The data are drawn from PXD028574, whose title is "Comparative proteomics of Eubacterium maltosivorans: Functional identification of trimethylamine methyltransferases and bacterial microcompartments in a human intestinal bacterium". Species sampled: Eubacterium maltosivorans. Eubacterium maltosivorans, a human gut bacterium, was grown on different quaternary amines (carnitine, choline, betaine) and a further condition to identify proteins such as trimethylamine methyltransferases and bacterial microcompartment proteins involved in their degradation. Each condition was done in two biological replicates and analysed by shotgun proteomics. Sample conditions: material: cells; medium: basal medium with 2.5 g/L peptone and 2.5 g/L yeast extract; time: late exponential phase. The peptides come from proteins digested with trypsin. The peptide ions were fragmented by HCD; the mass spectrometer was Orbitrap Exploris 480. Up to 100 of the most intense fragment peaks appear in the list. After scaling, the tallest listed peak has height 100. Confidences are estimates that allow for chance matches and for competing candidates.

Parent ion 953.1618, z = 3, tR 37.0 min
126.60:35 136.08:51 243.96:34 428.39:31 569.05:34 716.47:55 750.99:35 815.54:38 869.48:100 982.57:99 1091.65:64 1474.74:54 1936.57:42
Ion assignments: 716.47 y7, 815.54 y8, 1091.65 y10, 869.48 b8, 982.57 b9, 1474.74 b13, 136.08 Imm-Y
Proposed sequence: LGRLDTNVIFDDDYEFEVGKAVTLK
ID confidence: 90%
Modifications: none | Intensity explained: 69% | Cleavages seen: 6 of 24 | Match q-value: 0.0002 | Observed mass: 2856.464 Da | Residues the ladder does not order: L1-V8, F10-D13, Y14-E15, F16-E17, G19-K25